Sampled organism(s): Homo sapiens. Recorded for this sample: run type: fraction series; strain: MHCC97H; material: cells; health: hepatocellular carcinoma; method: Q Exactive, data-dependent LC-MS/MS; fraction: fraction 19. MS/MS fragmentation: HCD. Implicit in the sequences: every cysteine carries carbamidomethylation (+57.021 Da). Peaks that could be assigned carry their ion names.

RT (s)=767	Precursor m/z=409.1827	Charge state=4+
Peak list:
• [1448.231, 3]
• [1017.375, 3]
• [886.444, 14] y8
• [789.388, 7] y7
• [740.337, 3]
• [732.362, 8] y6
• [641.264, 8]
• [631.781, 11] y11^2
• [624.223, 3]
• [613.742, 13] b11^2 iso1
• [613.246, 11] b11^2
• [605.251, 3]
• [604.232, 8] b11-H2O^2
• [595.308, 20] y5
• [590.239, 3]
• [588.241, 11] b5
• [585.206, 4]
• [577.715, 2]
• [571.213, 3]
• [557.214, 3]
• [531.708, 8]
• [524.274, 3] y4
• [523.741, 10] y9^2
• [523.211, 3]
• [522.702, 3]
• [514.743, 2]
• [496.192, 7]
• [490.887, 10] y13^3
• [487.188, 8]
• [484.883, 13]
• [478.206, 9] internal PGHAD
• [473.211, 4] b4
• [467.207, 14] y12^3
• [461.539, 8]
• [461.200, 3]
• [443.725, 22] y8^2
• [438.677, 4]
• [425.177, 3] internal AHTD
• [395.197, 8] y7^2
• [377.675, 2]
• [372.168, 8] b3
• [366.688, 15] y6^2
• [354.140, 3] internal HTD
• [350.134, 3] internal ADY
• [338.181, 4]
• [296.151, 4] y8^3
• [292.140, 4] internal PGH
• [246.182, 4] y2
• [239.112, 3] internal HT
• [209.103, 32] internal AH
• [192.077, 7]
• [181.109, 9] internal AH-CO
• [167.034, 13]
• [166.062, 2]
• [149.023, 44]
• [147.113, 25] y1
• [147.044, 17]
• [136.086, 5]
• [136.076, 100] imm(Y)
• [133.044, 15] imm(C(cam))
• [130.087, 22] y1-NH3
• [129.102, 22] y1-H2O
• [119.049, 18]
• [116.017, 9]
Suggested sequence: YAHTDCPGHADYVK
Probability: 99%
Elemental formula: C71H100N20O23S | Calculated mass: 1632.6991 Da | Explained intensity: 68% | Protein: Elongation factor Tu, mitochondrial (TUFM, P49411) | Location: 125-138 | Species: Homo sapiens